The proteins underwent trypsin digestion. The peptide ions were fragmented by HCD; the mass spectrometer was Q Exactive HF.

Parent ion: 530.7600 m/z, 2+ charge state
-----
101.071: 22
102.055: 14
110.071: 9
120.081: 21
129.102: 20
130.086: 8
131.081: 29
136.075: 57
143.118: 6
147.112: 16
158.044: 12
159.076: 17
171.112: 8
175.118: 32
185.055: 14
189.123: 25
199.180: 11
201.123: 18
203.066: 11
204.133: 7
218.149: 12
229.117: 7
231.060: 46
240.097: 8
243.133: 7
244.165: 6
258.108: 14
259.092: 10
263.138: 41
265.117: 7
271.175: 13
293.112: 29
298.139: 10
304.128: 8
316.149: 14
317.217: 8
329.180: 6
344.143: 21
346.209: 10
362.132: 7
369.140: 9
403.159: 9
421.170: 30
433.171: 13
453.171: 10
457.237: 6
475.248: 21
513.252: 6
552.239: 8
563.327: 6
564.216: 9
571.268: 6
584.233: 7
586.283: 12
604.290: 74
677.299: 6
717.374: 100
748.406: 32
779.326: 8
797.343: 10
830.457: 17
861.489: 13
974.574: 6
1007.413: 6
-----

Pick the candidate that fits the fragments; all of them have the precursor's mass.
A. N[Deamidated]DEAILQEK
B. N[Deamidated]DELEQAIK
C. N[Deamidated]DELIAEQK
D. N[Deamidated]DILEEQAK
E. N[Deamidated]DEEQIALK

N[Deamidated]DILEEQAK, candidate D. Number of matched b and y ions: 3 for A, 3 for B, 5 for C, 9 for D and 3 for E.

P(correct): 98%
Fragment ions: 101.071 is imm Q, 102.055 is imm E, 129.102 is y_1-H2O, 130.086 is y_1-NH3, 147.112 is y_1, 201.123 is y_2-NH3, 203.066 is a_2, 218.149 is y_2, 231.060 is b_2, 316.149 is a_3, 329.180 is y_3-NH3, 344.143 is b_3, 346.209 is y_3, 457.237 is y_4-H2O, 475.248 is y_4, 604.290 is y_5, 717.374 is y_6, 830.457 is y_7